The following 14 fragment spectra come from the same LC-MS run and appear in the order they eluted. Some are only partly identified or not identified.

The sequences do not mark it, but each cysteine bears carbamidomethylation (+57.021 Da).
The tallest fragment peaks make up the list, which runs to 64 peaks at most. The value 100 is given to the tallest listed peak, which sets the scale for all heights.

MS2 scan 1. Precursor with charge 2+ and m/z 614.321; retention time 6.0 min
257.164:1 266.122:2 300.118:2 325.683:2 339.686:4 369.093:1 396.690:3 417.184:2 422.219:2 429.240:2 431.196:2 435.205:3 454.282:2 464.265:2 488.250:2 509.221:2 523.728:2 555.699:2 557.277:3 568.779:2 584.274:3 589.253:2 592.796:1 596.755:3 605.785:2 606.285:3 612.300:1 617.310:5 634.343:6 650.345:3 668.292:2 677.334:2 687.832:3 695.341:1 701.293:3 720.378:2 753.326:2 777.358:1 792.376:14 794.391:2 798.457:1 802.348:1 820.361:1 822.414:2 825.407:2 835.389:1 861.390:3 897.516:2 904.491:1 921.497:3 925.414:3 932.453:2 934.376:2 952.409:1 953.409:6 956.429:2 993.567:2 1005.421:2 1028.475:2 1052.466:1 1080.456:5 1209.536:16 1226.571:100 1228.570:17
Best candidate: unassigned

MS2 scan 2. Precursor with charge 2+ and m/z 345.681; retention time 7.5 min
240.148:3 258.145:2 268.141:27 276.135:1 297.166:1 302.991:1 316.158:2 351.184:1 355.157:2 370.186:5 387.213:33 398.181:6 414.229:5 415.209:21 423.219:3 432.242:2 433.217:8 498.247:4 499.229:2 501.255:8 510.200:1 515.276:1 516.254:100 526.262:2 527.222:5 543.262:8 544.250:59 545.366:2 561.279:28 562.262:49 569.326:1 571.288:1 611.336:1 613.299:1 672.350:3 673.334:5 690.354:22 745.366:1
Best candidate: no peptide assigned

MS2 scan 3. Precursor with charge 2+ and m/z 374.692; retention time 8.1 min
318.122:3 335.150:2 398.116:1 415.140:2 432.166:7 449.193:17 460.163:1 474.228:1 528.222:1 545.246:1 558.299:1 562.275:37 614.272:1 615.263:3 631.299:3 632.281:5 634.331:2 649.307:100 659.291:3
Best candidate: not identified

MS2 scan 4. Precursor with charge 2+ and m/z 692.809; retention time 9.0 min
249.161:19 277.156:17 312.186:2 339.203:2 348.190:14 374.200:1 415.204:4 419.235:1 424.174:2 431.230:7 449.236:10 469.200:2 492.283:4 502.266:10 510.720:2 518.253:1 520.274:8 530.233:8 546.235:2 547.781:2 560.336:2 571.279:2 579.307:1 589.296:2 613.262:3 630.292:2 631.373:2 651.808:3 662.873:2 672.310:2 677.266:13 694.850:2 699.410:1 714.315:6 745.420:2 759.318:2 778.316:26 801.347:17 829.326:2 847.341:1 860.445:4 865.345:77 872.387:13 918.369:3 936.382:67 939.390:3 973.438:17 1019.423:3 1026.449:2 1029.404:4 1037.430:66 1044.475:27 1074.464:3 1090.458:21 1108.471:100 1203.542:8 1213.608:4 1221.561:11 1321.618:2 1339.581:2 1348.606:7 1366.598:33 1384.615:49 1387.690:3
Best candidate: unassigned

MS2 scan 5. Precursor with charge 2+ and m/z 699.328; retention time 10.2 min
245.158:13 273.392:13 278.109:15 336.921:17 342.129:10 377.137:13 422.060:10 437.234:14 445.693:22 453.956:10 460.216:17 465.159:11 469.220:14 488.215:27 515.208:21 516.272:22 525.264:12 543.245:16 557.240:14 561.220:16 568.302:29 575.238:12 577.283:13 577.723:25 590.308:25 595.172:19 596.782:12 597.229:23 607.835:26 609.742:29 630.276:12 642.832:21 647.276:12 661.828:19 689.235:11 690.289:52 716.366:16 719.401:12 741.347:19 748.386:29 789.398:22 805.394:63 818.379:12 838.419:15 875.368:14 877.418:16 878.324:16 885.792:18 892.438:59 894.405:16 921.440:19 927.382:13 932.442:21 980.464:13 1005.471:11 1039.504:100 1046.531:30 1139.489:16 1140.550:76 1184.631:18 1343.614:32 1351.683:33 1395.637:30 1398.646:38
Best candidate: EQTFSGGTSQDIK (confidence 0.98)
Matched peaks:
590.308,y5
748.386,y7
805.394,y8
892.438,y9
1039.504,y10
1140.550,y11
342.129,b3-NH3
488.215,b4-H2O
575.238,b5-H2O

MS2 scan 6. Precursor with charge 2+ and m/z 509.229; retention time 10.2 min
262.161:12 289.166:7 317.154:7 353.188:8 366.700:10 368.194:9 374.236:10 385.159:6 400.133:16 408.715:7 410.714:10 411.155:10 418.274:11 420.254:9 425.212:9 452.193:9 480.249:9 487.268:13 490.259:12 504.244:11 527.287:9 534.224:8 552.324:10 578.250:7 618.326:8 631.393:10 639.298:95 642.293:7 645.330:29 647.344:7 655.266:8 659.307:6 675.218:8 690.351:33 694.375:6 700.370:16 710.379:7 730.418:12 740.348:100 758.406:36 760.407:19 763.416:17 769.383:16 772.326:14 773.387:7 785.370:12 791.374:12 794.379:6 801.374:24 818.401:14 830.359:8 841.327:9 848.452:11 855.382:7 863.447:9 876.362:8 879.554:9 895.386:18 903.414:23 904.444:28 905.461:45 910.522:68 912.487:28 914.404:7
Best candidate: unknown

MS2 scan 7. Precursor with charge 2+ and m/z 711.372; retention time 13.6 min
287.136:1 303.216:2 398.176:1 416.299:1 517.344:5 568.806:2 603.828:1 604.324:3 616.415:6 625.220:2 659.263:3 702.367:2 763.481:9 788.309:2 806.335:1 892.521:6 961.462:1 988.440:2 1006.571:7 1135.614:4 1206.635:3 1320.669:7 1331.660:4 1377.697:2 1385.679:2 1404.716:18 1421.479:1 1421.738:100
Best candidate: unknown

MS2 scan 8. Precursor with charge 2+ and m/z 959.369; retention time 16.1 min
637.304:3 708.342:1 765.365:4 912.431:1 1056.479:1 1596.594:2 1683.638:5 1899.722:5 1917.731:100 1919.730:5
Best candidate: unidentified

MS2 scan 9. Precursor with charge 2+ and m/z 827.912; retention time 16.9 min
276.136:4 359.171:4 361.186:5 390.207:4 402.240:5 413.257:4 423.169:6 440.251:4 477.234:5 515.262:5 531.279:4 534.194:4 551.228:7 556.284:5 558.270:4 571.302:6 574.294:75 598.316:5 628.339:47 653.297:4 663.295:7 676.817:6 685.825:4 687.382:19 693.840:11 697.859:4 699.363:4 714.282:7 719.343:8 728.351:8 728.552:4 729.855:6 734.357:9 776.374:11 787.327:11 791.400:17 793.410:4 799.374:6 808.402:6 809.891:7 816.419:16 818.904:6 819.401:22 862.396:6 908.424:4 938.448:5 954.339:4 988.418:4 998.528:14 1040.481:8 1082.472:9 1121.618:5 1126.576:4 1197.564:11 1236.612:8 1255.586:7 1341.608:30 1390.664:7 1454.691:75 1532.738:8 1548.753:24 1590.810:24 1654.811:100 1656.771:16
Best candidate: no reliable match

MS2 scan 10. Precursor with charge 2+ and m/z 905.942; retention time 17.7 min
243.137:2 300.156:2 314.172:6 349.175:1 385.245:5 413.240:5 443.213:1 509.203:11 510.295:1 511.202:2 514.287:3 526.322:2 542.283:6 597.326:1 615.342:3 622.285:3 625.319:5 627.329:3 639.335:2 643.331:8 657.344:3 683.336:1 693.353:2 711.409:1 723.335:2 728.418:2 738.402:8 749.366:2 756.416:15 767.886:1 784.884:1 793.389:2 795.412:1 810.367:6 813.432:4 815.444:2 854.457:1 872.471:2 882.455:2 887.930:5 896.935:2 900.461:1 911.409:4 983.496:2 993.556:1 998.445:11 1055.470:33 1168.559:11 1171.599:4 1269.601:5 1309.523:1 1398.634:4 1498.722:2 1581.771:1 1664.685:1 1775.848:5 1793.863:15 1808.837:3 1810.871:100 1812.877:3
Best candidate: not identified

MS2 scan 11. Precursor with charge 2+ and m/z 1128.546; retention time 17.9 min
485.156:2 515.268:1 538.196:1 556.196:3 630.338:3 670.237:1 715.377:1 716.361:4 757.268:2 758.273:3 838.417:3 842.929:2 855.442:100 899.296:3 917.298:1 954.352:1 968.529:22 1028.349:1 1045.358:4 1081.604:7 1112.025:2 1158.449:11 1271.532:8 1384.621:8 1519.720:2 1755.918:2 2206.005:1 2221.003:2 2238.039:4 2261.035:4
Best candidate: unidentified

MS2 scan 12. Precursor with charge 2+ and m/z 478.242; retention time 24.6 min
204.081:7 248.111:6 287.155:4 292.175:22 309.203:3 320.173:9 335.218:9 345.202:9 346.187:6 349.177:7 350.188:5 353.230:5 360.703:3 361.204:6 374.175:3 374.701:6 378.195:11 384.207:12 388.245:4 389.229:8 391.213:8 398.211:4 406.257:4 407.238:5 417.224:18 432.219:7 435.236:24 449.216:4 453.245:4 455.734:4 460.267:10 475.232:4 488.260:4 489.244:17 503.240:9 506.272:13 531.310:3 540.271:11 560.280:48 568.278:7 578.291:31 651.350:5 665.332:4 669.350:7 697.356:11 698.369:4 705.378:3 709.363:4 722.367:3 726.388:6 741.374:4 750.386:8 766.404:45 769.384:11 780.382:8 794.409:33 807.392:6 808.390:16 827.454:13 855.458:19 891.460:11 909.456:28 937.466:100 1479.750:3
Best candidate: not identified

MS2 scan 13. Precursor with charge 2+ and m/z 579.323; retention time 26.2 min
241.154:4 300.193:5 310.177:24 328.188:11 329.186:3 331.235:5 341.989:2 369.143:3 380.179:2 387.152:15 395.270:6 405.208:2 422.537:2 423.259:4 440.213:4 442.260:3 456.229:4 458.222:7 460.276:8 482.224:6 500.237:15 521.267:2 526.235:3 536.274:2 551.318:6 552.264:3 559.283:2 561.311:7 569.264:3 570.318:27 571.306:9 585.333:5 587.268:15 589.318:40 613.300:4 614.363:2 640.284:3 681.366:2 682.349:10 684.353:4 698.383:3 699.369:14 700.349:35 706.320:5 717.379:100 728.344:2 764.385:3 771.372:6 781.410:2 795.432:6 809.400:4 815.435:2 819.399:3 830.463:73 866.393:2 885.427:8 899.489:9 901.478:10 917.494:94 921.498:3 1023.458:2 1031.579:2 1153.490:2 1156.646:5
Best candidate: no peptide assigned

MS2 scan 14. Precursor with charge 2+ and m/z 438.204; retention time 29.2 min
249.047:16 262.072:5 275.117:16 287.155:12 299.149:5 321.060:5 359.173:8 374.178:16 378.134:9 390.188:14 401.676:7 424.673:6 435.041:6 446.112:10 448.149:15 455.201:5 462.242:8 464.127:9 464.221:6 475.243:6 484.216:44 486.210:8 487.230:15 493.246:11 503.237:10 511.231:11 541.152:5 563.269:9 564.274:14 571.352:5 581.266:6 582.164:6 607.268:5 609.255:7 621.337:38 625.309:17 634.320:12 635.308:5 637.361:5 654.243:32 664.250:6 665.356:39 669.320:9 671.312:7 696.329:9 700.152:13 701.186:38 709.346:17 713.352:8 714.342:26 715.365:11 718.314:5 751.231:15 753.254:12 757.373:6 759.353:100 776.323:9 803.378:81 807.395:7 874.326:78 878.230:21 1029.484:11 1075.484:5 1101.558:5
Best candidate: unknown

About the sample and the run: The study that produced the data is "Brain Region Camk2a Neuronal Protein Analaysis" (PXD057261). The specimen is from Mus musculus. Camk2a+ excitatory neurons in mice were labelled in vivo with a cell-type-specific BONCAT tool (mutant PheRS expressed under Camk2a-Cre), brain regions were dissected, and labelled nascent proteins were enriched and analysed by LC-MS. These runs compare cortex from a BONCAT transgenic mouse with a wild-type background control to identify labelled neuronal proteins. Sample conditions: extract: BONCAT-labelled protein enrichment (DBCO beads). The proteins had been digested by trypsin. The data come from timsTOF Pro.